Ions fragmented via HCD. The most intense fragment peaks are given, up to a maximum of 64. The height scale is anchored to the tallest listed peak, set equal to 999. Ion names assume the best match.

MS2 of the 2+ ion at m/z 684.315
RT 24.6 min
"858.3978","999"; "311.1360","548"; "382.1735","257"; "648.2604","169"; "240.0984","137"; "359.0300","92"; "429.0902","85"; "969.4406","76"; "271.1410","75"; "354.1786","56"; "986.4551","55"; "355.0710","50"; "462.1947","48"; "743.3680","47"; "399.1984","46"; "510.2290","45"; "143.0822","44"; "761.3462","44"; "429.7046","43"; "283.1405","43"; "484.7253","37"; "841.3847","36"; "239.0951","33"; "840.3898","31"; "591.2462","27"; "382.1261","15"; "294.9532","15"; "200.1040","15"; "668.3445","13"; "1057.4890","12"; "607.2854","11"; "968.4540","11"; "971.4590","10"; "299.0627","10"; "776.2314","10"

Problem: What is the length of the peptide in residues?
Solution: Peptide length = 13 residues.

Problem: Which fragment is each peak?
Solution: 462.1947 (y(4)), 591.2462 (y(5) +E), 648.2604 (y(6) +G), 761.3462 (y(7) +L), 858.3978 (y(8) +P), 429.7046 (y(8)++), 986.4551 (y(9) +Q), 1057.4890 (y(10) +A), 240.0984 (b(2) +[-17.0265]-QQ), 311.1360 (b(3) +A), 382.1735 (b(4) +A), 510.2290 (b(5) +Q), 607.2854 (b(6) +P), 840.3898 (y(8)-H2O), 968.4540 (y(9)-H2O), 969.4406 (y(9)-NH3), 484.7253 (y(9)-H2O++), 283.1405 (a(3)), 354.1786 (a(4)), 143.0822 (int. AA), 200.1040 (int. QA), 271.1410 (int. QAA), 399.1984 (int. QAAQ)

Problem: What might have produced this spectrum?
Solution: [-17.0265]-QQAAQPLGERDGD, probability 0.99

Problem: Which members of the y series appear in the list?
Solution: y4, y5, y6, y7, y8, y9 and y10.

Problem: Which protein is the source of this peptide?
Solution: Ethanolamine-phosphate cytidylyltransferase (PCYT2, Q99447), residues 376 to 388.

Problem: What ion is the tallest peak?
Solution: The m/z 858.3978 peak is y(8), meaning the last 8 residues (PLGERDGD), charge 1+.